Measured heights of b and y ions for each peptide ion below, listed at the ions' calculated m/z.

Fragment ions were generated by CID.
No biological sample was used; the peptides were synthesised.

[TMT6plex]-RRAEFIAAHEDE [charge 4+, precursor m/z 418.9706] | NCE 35
148.060 2 y(1)
248.156 6 b(4)^3
263.087 4 y(2)
297.178 6 b(5)^3
334.873 5 b(6)^3
336.135 1 y(6)^2
358.552 5 b(7)^3
371.730 2 b(4)^2
382.231 100 b(8)^3
386.271 5 b(1)
392.130 2 y(3)
392.677 2 y(7)^2
427.917 8 b(9)^3
445.264 2 b(5)^2
470.932 15 b(10)^3
501.806 1 b(6)^2
509.274 25 b(11)^3
529.189 1 y(4)
537.325 2 b(7)^2
572.843 20 b(8)^2
600.226 1 y(5)
641.372 2 b(9)^2
671.263 2 y(6)

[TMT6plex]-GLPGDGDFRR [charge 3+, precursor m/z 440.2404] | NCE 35
175.119 9 y(1)
239.648 100 y(3)^2
287.192 6 b(1)
297.161 1 y(4)^2
325.672 100 y(5)^2
383.186 2 y(6)^2
400.276 14 b(2)
460.223 3 y(8)^2
554.350 3 b(4)
572.801 11 b(9)^2
669.377 48 b(5)
841.425 18 b(7)

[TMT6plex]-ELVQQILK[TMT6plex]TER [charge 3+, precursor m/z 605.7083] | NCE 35
175.119 8 y(1)
304.162 3 y(2)
359.213 16 b(1)
381.737 3 y(4)^2
405.209 8 y(3)
438.279 6 y(5)^2
472.297 30 b(2)
494.821 8 y(6)^2
558.851 6 y(7)^2
571.365 42 b(3)
622.880 10 y(8)^2
672.414 14 y(9)^2
699.424 23 b(4)
705.958 30 b(8)^2
728.956 48 y(10)^2
756.482 20 b(9)^2
762.467 9 y(4)
821.003 100 b(10)^2
827.482 28 b(5)
875.551 13 y(5)
940.567 10 b(6)
988.635 5 y(6)
1053.651 6 b(7)
1116.694 4 y(7)
1244.752 3 y(8)

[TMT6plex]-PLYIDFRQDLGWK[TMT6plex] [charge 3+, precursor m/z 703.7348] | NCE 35
376.276 2 y(1)
440.307 1 b(2)
562.355 1 y(2)
567.829 1 b(7)^2
603.370 2 b(3)
619.377 3 y(3)
631.858 2 b(8)^2
639.861 100 y(8)^2
689.372 6 b(9)^2
716.454 1 b(4)
732.461 7 y(4)
831.481 35 b(5)
835.449 1 y(11)^2
975.546 4 y(6)
978.550 2 b(6)

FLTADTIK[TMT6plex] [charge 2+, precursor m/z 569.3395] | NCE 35
261.160 10 b(2)
353.221 1 y(4)^2
362.207 11 b(3)
376.276 100 y(1)
388.739 3 y(5)^2
433.245 6 b(4)
439.263 19 y(6)^2
489.360 40 y(2)
495.805 5 y(7)^2
548.271 32 b(5)
590.407 21 y(3)
649.319 19 b(6)
705.434 33 y(4)
762.403 32 b(7)
776.472 23 y(5)
877.519 24 y(6)
990.603 2 y(7)

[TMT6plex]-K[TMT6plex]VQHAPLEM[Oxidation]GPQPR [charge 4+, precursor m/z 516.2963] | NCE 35
175.119 2 y(1)
249.145 5 y(4)^2
272.172 16 y(2)
277.656 4 y(5)^2
317.876 14 b(4)^3
341.555 24 b(5)^3
351.174 11 y(6)^2
373.906 10 b(6)^3
400.230 3 y(3)
407.781 9 b(3)^2
411.601 27 b(7)^3
415.695 4 y(7)^2
416.877 2 y(11)^3
454.615 65 b(8)^3
476.311 100 b(4)^2
492.586 2 y(13)^3
497.283 57 y(4)
503.627 76 b(9)^3
522.634 1 b(10)^3
554.305 38 y(5)
554.985 13 b(11)^3
556.282 19 y(10)^2
560.356 12 b(6)^2
587.428 1 b(1)
597.671 12 b(12)^3
616.898 17 b(7)^2
630.022 3 b(13)^3
681.419 33 b(8)^2
686.497 1 b(2)
701.340 18 y(6)
754.937 7 b(9)^2
783.447 5 b(10)^2
830.383 11 y(7)
831.974 4 b(11)^2
943.467 2 y(8)
1040.519 6 y(9)

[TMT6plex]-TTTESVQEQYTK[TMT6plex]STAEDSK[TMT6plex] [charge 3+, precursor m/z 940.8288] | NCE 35
331.218 3 b(1)
376.276 3 y(1)
432.266 3 b(2)
463.308 53 y(2)
533.313 3 b(3)
578.335 9 y(3)
662.356 18 b(4)
707.377 8 y(4)
712.904 5 y(9)^2
749.388 9 b(5)
778.414 9 y(5)
794.435 9 y(10)^2
848.456 9 b(6)
858.464 17 y(11)^2
879.462 10 y(6)
927.996 6 b(12)^2
966.494 16 y(7)
971.512 10 b(13)^2
976.515 8 b(7)
987.015 10 y(13)^2
1022.036 10 b(14)^2
1036.549 5 y(14)^2
1057.555 10 b(15)^2
1080.065 18 y(15)^2
1105.557 10 b(8)
1122.076 17 b(16)^2
1144.587 3 y(16)^2
1179.589 100 b(17)^2
1195.110 9 y(17)^2
1223.105 6 b(18)^2
1233.616 7 b(9)
1245.634 17 y(18)^2
1323.752 18 y(8)
1396.679 4 b(10)
1424.800 4 y(9)
1497.727 2 b(11)
1587.863 2 y(10)
1715.922 1 y(11)

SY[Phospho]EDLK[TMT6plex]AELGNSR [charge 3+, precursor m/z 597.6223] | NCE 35
175.119 3 y(1)
217.111 1 y(4)^2
262.151 2 y(2)
273.653 2 y(5)^2
331.069 13 b(2)
373.693 3 y(7)^2
376.194 21 y(3)
433.215 72 y(4)
460.112 12 b(3)
523.244 100 b(6)^2
546.299 78 y(5)
552.322 56 y(8)^2
558.762 39 b(7)^2
575.138 25 b(4)
623.284 38 b(8)^2
666.378 32 y(10)^2
675.342 37 y(6)
679.826 74 b(9)^2
688.223 12 b(5)
708.336 15 b(10)^2
730.899 34 y(11)^2
746.379 54 y(7)
765.358 4 b(11)^2
808.874 1 b(12)^2
852.414 2 y(12)^2
1045.480 2 b(6)

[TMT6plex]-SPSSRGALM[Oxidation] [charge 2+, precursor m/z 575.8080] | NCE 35
317.202 29 b(1)
493.285 100 b(8)^2
501.287 29 b(3)
834.414 43 y(8)

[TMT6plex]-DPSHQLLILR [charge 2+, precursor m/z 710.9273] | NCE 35
288.203 2 y(2)
345.197 59 b(1)
397.703 15 b(5)^2
401.287 3 y(3)
446.790 3 y(7)^2
454.245 30 b(6)^2
490.306 1 y(8)^2
510.787 30 b(7)^2
514.371 4 y(4)
529.282 4 b(3)
538.832 6 y(9)^2
567.329 8 b(8)^2
623.871 2 b(9)^2
627.455 6 y(5)
666.341 7 b(4)
755.514 7 y(6)
794.399 6 b(5)
892.573 6 y(7)
907.484 8 b(6)
979.605 3 y(8)
1020.568 6 b(7)
1076.657 100 y(9)
1133.652 6 b(8)
1246.736 8 b(9)

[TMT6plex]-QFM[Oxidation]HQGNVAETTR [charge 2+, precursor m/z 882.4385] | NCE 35
276.167 6 y(2)
358.229 68 b(1)
377.214 72 y(3)
488.246 4 y(9)^2
505.297 63 b(2)
506.257 34 y(4)
544.761 9 b(7)^2
556.776 4 y(10)^2
577.294 45 y(5)
594.295 13 b(8)^2
629.814 7 b(9)^2
630.294 4 y(11)^2
652.333 34 b(3)
676.362 27 y(6)
694.335 36 b(10)^2
703.828 33 y(12)^2
744.859 17 b(11)^2
789.392 57 b(4)
790.405 25 y(7)
795.383 19 b(12)^2
847.427 89 y(8)
917.450 55 b(5)
974.472 8 b(6)
975.485 73 y(9)
1088.515 19 b(7)
1112.544 100 y(10)
1187.583 45 b(8)
1258.620 15 b(9)
1259.580 37 y(11)
1387.663 65 b(10)
1406.648 53 y(12)
1488.710 4 b(11)
1589.758 16 b(12)

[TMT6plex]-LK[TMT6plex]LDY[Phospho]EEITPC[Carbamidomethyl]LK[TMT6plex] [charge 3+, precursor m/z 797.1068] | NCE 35
325.199 2 y(3)^2
343.254 7 b(1)
350.760 2 b(2)^2
373.725 11 y(4)^2
376.276 38 y(1)
407.302 4 b(3)^2
424.249 4 y(5)^2
464.815 37 b(4)^2
480.791 1 y(6)^2
489.360 24 y(2)
545.312 5 y(7)^2
586.330 5 b(5)^2
609.834 4 y(8)^2
649.390 9 y(3)
650.851 18 b(6)^2
700.512 7 b(2)
715.373 70 b(7)^2
731.349 10 y(9)^2
746.443 100 y(4)
771.915 66 b(8)^2
788.862 15 y(10)^2
813.596 100 b(3)
822.439 34 b(9)^2
845.404 4 y(11)^2
847.491 35 y(5)
870.965 2 b(10)^2
928.623 5 b(4)
950.980 4 b(11)^2
960.575 9 y(6)
1007.522 5 b(12)^2
1024.033 5 y(12)^2
1089.618 5 y(7)
1218.660 10 y(8)
1300.695 2 b(6)
1429.738 2 b(7)
1461.690 4 y(9)
1542.822 3 b(8)
1643.870 1 b(9)

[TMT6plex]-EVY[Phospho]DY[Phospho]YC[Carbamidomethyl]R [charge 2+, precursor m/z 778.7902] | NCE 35
335.150 10 y(2)
359.213 27 b(1)
428.638 2 y(5)^2
458.281 25 b(2)
498.213 10 y(3)
599.687 2 y(7)^2
701.311 20 b(3)
741.243 100 y(4)
816.338 89 b(4)
856.270 10 y(5)
1059.367 19 b(5)
1099.299 24 y(6)
1198.368 21 y(7)
1222.431 19 b(6)
1382.461 16 b(7)

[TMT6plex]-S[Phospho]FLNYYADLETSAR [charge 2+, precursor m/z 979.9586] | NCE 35
333.188 2 y(3)
397.169 8 b(1)
434.236 22 y(4)
513.249 1 y(9)^2
544.237 2 b(2)
563.278 8 y(5)
594.780 2 y(10)^2
657.321 10 b(3)
676.362 100 y(6)
708.344 1 y(12)^2
771.364 16 b(4)
791.389 22 y(7)
862.427 28 y(8)
934.427 19 b(5)
1025.490 33 y(9)
1097.491 12 b(6)
1168.528 13 b(7)
1188.553 31 y(10)
1283.555 37 b(8)
1302.596 33 y(11)
1396.639 5 b(9)
1415.680 17 y(12)
1525.681 7 b(10)
1562.749 24 y(13)
1784.798 2 b(13)